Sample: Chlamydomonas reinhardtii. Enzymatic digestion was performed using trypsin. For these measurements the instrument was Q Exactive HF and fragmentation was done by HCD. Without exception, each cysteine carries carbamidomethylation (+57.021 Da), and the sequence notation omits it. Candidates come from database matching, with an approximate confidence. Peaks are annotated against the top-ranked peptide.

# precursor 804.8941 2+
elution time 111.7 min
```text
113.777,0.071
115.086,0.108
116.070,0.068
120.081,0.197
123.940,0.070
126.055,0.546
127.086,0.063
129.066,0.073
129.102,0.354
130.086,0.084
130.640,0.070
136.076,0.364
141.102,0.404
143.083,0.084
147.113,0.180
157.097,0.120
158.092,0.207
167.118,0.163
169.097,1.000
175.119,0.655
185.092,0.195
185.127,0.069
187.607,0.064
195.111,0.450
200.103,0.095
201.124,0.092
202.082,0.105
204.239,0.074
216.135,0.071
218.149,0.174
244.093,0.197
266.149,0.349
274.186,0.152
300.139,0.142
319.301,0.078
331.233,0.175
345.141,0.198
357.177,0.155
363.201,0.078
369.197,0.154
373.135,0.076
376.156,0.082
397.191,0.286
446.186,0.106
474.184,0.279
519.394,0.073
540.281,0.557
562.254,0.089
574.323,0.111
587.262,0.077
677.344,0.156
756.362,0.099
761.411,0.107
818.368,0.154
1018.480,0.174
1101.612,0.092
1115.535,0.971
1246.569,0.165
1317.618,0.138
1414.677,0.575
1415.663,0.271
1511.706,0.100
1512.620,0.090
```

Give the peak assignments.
{"imm. Y": 136.076, "y1-NH3": 158.092, "a2": 167.118, "y1": 175.119, "b2": 195.111, "int PPA": 266.149, "int PAM": 300.139, "b4": 363.201, "int PPAM": 397.191, "y4": 540.281, "y13++": 756.362, "y6": 818.368, "y8": 1018.480, "y9": 1115.535, "y10": 1246.569, "y11": 1317.618, "y12": 1414.677, "y13": 1511.706}

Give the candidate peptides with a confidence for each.
1) PPPAMPSIYDTTYR - 0.99

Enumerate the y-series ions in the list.
y1, y4, y6, y8, y9, y10, y11, y12 and y13.

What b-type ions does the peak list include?
b2 and b4.

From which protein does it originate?
Uncharacterized protein (CHLRE_12g545850v5, A8IY81), residues 166 to 179.

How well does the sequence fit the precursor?
Calculated m/z 804.8900 implies an error of +5.1 ppm.